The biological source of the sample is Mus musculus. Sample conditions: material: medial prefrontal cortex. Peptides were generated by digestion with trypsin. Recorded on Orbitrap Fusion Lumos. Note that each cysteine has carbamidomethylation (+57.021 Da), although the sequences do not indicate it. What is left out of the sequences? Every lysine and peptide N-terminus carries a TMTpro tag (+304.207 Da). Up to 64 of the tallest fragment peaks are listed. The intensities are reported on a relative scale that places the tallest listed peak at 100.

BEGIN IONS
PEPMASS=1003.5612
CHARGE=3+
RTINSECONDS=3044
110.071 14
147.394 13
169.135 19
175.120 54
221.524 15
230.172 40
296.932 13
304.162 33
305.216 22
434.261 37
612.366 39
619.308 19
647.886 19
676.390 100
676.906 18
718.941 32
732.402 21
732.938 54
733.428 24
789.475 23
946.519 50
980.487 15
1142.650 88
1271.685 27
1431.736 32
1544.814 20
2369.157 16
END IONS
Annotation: 175.120 y1 +R, 304.162 y2 +E, 619.308 y5 +SVE, 732.402 y6 +L, 946.519 y8 +TL, 1142.650 y10 +PV, 1271.685 y11 +E, 1431.736 y12 +C, 1544.814 y13 +L, 434.261 b1 +E, 612.366 b5++, 647.886 b6++ +A, 676.390 b7++ +G, 732.938 b8++ +L, 789.475 b9++ +L, 305.216 intact tag
Sequence: EVKEEAGLLCEPVTLLSVEER (confidence 99%)
Elemental formula: C119[13C]14H224N28[15N]4O43S | Calculated mass: 3007.6397 Da | Mass error: +7.3 ppm | Matched intensity: 74% | Backbone bonds with an ion: 13 of 20 | Precursor neutral mass: 3007.662 Da | Order taken from the database: V2-E5, P12-V13, T14-L15, S17-E19